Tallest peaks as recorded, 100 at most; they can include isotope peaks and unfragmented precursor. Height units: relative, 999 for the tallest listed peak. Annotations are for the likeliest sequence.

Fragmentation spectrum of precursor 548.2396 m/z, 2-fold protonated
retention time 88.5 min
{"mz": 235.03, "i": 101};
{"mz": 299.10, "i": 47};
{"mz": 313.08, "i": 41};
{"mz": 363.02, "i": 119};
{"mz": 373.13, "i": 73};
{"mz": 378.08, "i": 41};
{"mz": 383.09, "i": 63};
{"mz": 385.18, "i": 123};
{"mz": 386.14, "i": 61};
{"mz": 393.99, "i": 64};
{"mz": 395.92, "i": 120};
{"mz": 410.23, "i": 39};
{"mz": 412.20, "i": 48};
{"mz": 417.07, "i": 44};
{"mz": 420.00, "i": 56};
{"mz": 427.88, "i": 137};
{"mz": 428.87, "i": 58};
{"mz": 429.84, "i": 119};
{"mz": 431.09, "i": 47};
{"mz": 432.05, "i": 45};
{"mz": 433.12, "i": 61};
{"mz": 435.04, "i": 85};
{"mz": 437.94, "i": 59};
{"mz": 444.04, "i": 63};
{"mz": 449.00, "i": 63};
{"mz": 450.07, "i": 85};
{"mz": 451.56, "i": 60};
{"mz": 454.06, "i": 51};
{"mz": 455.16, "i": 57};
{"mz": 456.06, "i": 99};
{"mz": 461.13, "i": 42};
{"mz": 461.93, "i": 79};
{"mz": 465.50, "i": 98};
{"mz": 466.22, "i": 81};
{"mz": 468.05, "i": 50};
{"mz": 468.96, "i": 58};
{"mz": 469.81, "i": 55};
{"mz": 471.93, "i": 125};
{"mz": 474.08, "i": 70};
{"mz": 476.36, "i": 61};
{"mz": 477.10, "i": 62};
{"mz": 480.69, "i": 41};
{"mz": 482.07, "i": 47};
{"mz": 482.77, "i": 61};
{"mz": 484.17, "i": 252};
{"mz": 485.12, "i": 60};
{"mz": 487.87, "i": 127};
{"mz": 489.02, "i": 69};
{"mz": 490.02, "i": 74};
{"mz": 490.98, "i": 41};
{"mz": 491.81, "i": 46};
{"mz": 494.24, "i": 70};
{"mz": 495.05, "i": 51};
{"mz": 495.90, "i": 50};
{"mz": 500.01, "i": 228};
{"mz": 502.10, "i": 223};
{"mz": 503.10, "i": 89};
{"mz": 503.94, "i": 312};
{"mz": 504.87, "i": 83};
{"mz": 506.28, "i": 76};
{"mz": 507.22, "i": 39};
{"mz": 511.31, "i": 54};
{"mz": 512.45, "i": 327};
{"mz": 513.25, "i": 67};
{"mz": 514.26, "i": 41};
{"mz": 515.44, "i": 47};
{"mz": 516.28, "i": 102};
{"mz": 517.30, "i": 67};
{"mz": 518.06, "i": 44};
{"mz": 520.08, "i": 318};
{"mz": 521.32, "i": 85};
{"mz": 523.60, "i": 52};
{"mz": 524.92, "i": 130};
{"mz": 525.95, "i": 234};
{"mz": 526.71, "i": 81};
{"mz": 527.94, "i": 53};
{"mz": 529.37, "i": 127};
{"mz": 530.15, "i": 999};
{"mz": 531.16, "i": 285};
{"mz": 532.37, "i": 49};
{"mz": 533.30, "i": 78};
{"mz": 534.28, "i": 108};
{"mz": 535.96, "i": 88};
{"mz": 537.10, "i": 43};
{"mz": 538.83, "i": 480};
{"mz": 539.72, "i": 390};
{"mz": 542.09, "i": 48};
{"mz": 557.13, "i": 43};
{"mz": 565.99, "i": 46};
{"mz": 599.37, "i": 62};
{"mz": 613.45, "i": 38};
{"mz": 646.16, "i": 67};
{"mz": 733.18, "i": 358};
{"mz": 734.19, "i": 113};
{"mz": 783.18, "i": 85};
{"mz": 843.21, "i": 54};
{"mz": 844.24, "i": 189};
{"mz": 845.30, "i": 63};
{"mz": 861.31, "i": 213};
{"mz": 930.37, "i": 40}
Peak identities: b2 (235.03) | y2 (313.08) | b3 (363.02) | y3 (450.07) | precursor-18^2 (538.83) | b5 (646.16) | y5 (733.18) | y5+i (734.19) | b6 (783.18) | y6-17 (844.24) | y6-17+i (845.30) | y6 (861.31) | b7 (930.37)
Plausible peptides:
1. SM(+15.99)QPWHFF | 0.98
PTMs: oxidation on M2; Matched intensity: 18%; Bond coverage: 5 of 7; Organism: Escherichia coli; Measured neutral mass: 1094.465 Da; Cleavage: one end was not made by the enzyme; Order not fixed by the main ion series: S1-M2, P4-W5

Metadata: Sample origin: Escherichia coli. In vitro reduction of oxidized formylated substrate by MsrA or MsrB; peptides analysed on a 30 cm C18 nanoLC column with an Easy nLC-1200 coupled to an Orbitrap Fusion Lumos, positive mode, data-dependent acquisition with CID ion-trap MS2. Experimental condition: method: C18 nanoLC, Orbitrap Fusion Lumos, positive mode, DDA CID. Enzyme used for proteolysis: trypsin. The method of fragmentation was CID. Fragment tolerance: 0.5 m/z.